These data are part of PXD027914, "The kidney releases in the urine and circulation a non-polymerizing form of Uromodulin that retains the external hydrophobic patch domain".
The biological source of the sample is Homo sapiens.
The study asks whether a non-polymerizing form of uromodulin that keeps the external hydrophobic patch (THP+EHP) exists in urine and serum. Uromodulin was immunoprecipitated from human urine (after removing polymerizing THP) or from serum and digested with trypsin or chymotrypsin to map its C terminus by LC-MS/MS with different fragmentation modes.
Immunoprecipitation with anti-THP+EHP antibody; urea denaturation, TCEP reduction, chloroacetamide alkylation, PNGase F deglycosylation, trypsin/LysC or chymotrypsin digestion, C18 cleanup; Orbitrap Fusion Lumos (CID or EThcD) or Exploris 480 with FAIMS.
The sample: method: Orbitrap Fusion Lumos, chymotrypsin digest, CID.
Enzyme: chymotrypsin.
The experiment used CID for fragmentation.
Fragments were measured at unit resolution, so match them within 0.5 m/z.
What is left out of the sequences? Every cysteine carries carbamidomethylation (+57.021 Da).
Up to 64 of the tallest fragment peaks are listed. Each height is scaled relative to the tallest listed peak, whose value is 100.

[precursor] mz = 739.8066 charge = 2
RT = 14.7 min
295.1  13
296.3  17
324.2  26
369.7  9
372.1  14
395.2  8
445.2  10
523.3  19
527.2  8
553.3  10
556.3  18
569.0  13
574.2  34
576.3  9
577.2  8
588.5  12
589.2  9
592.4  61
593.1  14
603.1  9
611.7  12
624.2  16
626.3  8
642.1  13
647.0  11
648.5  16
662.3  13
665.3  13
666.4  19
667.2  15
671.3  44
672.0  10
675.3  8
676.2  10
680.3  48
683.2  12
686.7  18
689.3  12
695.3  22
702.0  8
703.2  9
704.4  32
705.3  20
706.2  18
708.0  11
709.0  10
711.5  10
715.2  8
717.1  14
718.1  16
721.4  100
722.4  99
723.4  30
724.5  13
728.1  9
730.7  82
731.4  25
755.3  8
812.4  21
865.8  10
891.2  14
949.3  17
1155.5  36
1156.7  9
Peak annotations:
1155.5: y11+
671.3: y12++ +W
324.2: b2+ +HW
683.2: b6+
812.4: b7+ +E
949.3: b8+ +H
680.3: b12++
665.3: b6-H2O+
666.4: b6-NH3+
296.3: a2+
730.7: precursor-H2O++
1156.7: y11+ isotope
Possible identities: {"HWGSTNEHGSEHT": 0.99}
Elemental formula: C61H83N21O23
Calculated mass: 1477.5971 Da
Mass error: +1.1 ppm
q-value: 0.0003
Measured neutral mass: 1477.599 Da
Residues whose order the peaks leave open: G3-N6, G9-H12